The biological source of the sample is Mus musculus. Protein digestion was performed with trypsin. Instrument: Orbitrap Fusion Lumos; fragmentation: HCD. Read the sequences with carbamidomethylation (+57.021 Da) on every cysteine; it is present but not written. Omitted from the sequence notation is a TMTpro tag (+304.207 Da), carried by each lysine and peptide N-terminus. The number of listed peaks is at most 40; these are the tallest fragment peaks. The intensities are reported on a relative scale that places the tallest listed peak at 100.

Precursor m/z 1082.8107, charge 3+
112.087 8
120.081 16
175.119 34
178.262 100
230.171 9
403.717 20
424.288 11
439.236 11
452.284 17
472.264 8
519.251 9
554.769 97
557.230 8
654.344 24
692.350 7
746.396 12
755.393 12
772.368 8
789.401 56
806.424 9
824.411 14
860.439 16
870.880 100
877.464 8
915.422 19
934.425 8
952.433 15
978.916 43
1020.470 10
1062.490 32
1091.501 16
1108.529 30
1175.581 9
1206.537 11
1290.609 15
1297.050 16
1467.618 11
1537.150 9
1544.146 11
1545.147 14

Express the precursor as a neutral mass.
3245.410 Da, the result of (m/z minus 1.00728) times 3.

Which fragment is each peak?
y1+ +R (175.119), y7+ (806.424), y7++ (403.717), y8+ +A (877.464), y8++ (439.236), y9++ +C (519.251), y10+ +A (1108.529), y10++ (554.769), y16++ (870.880), y18++ +TD (978.916), y23++ (1297.050), b1+ +F (452.284), b3+ +SD (654.344), b4+ +T (755.393), b5+ +C (915.422), b6+ +F (1062.490), b7+ +L (1175.581), b8+ +D (1290.609), y4-NH3+ (472.264), y6-NH3+ (692.350), y7-NH3+ (789.401), y8-NH3+ (860.439), y9-NH3+ (1020.470), y10-NH3+ (1091.501), y11-NH3+ (1206.537), y13-NH3+ (1467.618), a1+ (424.288), imm(R-NH3) (112.087), imm(F) (120.081)

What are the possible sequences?
FSDTCFLDTDGQATCDACAPGYTGRR [secure]

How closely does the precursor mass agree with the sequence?
The calculated value is m/z 1082.8118, and the resulting error is -1.1 ppm.